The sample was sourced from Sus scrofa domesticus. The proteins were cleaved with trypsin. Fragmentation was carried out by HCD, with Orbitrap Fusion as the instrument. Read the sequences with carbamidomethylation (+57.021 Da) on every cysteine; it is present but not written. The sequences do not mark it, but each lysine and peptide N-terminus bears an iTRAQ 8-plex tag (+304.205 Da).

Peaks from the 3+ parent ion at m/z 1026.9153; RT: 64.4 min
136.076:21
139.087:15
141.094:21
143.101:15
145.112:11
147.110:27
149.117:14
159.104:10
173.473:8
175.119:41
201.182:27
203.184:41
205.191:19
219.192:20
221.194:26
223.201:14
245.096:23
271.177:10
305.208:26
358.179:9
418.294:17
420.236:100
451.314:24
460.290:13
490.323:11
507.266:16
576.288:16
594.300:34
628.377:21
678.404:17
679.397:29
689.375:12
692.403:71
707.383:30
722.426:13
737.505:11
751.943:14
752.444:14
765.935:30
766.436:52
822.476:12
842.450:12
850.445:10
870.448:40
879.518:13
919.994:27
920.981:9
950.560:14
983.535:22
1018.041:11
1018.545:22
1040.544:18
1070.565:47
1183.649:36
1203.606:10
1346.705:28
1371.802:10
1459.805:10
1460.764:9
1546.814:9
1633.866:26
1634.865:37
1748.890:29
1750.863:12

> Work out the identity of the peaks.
{"whole tag": 305.208, "internal LPM(+15.99)": 358.179, "y1": 451.314, "b3++": 490.323, "b5++": 628.377, "y3": 679.397, "b6++": 692.403, "b1": 737.505, "b7++": 765.935, "y4": 766.436, "b8++": 822.476, "y5": 879.518, "y6": 950.560}

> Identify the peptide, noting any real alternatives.
  KIEFEQFLPM(+15.99)LQAISNNK - 99%

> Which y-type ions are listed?
y1, y3, y4, y5 and y6.

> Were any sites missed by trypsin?
No cut occurred after K1, so the count is 1.

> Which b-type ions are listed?
b1, b3, b5, b6, b7 and b8.

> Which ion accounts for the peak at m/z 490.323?
Ion b3++ is the peak at m/z 490.323: the first 3 residues (KIE), charge 2+.